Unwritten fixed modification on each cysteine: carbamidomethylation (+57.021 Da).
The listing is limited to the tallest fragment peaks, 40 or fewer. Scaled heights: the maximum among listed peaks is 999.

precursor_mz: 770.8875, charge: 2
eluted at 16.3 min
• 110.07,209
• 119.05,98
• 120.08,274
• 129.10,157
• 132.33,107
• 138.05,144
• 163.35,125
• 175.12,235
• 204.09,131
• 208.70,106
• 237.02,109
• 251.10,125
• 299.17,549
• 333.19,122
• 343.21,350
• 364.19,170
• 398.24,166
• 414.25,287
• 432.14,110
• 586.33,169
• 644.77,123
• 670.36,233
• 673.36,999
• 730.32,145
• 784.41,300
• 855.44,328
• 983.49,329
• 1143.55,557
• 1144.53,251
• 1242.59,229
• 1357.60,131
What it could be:
* LGQVCQANAGQAPAR [99%]
PTMs: only the fixed ones; Elemental formula: C62H105N23O21S; Monoisotopic mass: 1539.7576 Da; Cleavages seen: 9 of 14; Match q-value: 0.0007; Measured neutral mass: 1539.760 Da
Matched peaks:
• 110.07,209 [?]
• 119.05,98 [?]
• 120.08,274 [?]
• 129.10,157 [?]
• 132.33,107 [?]
• 138.05,144 [?]
• 163.35,125 [?]
• 175.12,235 [y1]
• 204.09,131 [?]
• 208.70,106 [?]
• 237.02,109 [?]
• 251.10,125 [?]
• 299.17,549 [b3]
• 333.19,122 [?]
• 343.21,350 [y3]
• 364.19,170 [?]
• 398.24,166 [b4]
• 414.25,287 [y4]
• 432.14,110 [?]
• 586.33,169 [?]
• 644.77,123 [?]
• 670.36,233 [y7]
• 673.36,999 [?]
• 730.32,145 [?]
• 784.41,300 [y8]
• 855.44,328 [y9]
• 983.49,329 [y10]
• 1143.55,557 [y11]
• 1144.53,251 [?]
• 1242.59,229 [y12]
• 1357.60,131 [?]

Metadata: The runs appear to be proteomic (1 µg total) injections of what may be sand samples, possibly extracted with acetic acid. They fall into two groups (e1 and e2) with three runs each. Digestion was done with trypsin. The experiment used HCD for fragmentation.